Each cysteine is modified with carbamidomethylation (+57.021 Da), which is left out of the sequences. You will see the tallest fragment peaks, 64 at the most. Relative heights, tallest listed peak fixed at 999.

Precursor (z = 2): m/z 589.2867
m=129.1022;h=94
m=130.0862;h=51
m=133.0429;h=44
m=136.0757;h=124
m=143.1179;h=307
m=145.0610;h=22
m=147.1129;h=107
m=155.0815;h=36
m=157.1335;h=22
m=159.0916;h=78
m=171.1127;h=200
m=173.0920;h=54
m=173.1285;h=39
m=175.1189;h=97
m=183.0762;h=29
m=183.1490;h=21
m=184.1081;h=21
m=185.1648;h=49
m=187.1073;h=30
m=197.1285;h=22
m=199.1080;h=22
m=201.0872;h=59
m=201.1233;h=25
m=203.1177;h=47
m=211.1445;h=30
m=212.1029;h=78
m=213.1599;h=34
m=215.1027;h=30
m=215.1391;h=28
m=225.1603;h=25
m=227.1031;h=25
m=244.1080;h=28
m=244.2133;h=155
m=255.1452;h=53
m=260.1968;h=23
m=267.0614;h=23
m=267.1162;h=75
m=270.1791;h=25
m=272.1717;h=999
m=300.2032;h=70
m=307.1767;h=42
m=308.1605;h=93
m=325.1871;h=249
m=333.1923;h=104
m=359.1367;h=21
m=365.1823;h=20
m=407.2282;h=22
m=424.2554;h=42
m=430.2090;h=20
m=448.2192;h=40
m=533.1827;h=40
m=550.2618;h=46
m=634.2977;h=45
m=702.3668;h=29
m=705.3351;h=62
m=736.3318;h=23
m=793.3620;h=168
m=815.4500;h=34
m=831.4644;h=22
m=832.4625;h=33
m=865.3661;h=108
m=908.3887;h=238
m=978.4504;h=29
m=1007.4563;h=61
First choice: GLVDGWYDPR (prob. 99%)
Elemental formula: C54H76N14O16; Mass error: +2.1 ppm; Explained intensity: 53%; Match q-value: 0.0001; Protein match: glutamate--tRNA ligase (EHI_155570, C4LWA8); Location: 277-286; Observed mass: 1176.559 Da
Fragment matches: 136.0757: Imm-Y; 143.1179: a2; 159.0916: Imm-W; 171.1127: b2; 175.1189: y1; 185.1648: int(LV-28); 187.1073: int(VD-28); 213.1599: int(LV); 215.1027: int(VD); 244.1080: int(GW); 255.1452: y2-17; 270.1791: b3; 272.1717: y2; 359.1367: int(DGW); 550.2618: y4; 793.3620: y6; 908.3887: y7; 1007.4563: y8

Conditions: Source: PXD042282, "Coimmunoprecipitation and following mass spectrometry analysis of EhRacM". Source organism: Entamoeba histolytica HM-1:IMSS. The digesting enzyme was trypsin. MS instrument: Orbitrap Fusion Lumos.